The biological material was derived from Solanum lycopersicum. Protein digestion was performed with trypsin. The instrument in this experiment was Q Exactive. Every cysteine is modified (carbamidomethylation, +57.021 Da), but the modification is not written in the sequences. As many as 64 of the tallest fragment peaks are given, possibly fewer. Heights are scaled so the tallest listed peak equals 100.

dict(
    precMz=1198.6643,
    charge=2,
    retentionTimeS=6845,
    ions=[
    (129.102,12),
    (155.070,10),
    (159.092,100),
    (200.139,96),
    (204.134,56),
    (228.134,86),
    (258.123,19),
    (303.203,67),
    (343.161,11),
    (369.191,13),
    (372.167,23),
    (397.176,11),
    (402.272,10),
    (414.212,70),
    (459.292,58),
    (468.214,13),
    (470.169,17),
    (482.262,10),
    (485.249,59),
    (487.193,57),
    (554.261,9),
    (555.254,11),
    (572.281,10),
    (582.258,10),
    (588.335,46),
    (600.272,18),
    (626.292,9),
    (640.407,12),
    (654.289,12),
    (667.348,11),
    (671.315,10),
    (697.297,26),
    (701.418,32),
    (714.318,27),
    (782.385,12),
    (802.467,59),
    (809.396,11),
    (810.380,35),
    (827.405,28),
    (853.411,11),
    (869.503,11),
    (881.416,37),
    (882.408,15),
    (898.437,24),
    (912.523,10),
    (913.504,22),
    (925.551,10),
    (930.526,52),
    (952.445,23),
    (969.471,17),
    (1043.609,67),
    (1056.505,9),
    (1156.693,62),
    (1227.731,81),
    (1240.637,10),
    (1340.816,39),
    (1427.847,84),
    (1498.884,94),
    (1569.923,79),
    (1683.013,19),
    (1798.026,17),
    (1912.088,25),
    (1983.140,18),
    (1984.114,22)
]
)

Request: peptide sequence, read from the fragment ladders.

With a charge of 2+, the precursor at m/z 1198.6643 amounts to 2395.314 Da as a neutral molecule.

y-ion ladder, read starting at the C-terminus, from H2O plus a proton (19.018):
y2 204.134: +185.116 = a mass that would fit G + K
y3 303.203: +99.069 = V
y4 402.272: +99.069 = V
y5 459.292: +57.020 = G
y6 588.335: +129.043 = E
y7 701.418: +113.083 = L/I
y8 802.467: +101.049 = T
y9 930.526: +128.059 = Q
y10 1043.609: +113.083 = L/I
y11 1156.693: +113.084 = L/I
y12 1227.731: +71.038 = A
y13 1340.816: +113.085 = L/I
y14 1427.847: +87.031 = S
y15 1498.884: +71.037 = A
y16 1569.923: +71.039 = A
y17 1683.013: +113.090 = L/I
y18 1798.026: +115.013 = D
y19 1912.088: +114.062 = N
The gap from the last y ion to the whole peptide (MH+) is 484.23, which corresponds to residues left unassigned

Take a proton (1.007) as the start and read the b series from the N-terminus:
b2 228.134: +227.127 = a mass that would fit A + R, or L/I + N, or Q + V
b3 414.212: +186.078 = W
b4 485.249: +71.037 = A
b6 714.318: +229.069 = a mass that would fit D + N
b7 827.405: +113.087 = L/I
b8 898.437: +71.032 = A
b9 969.471: +71.034 = A
b10 1056.505: +87.034 = S
b12 1240.637: +184.132 = a mass that would fit A + L/I

Sequence with mass gaps: <227.127>WANDLAASLALLQTLEGVV<185.116>. L stands for leucine or isoleucine, which have the same mass.

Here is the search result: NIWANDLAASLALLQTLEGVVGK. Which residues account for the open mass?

The gap of 227.127 is NI, calculated 227.127.
The gap of 185.116 is GK, calculated 185.116.
Peptide mass: 2395.311 Da (calculated).

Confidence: 99%
Fragment annotation:
204.134 → y2
303.203 → y3
402.272 → y4
459.292 → y5
588.335 → y6
701.418 → y7
802.467 → y8
930.526 → y9
1043.609 → y10
1156.693 → y11
1227.731 → y12
1340.816 → y13
1427.847 → y14
1498.884 → y15
1569.923 → y16
1683.013 → y17
1798.026 → y18
1912.088 → y19
228.134 → b2
414.212 → b3
485.249 → b4
714.318 → b6
827.405 → b7
898.437 → b8
969.471 → b9
1056.505 → b10
1240.637 → b12
129.102 → y1-H2O
912.523 → y9-H2O
913.504 → y9-NH3
697.297 → b6-NH3
809.396 → b7-H2O
810.380 → b7-NH3
881.416 → b8-NH3
952.445 → b9-NH3
200.139 → a2
258.123 → internal-WA
343.161 → internal-NDL
372.167 → internal-WAN
487.193 → internal-WAND
159.092 → Imm-W